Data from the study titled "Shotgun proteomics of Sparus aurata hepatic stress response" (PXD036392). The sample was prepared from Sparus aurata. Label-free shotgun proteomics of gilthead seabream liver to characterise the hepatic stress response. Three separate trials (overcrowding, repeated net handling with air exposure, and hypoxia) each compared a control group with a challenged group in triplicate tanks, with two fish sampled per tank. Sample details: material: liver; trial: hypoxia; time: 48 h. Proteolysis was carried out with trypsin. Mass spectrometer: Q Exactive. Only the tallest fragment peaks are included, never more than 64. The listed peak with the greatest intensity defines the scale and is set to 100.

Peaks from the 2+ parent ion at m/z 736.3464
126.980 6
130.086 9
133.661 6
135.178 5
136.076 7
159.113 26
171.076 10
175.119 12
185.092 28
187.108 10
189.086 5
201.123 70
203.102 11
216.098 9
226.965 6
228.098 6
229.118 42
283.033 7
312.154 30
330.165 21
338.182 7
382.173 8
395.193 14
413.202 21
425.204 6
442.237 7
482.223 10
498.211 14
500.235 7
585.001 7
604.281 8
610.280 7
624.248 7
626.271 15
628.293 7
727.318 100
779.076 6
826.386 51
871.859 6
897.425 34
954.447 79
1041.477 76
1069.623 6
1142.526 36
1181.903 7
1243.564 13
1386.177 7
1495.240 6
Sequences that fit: {"DLTTSGAVTQC(+57.02)YR": "99%"}
PTMs: carbamidomethylation on C11
Error: +0.6 ppm
Protein match: 60S ribosomal protein L18a (RPL18A, A0A671WMB1)
Location: 99-111
Organism: Sparus aurata
Observed mass: 1470.678 Da
Order not fixed by the main ion series: D1-L2
Fragment assignments: {"y1+": 175.119, "y2+": 338.182, "y3+": 498.211, "y4+": 626.271, "y5+": 727.318, "y6+": 826.386, "y7+": 897.425, "y8+": 954.447, "y9+": 1041.477, "y10+": 1142.526, "y11+": 1243.564, "b2+": 229.118, "b3+": 330.165, "b3-H2O+": 312.154, "b4-H2O+": 413.202, "b5-H2O+": 500.235, "b7-H2O+": 628.293, "a2+": 201.123, "int. TS-H2O": 171.076, "int. TT-H2O": 185.092, "int. TS": 189.086, "int. TT": 203.102, "int. SGA": 216.098, "immonium Y": 136.076}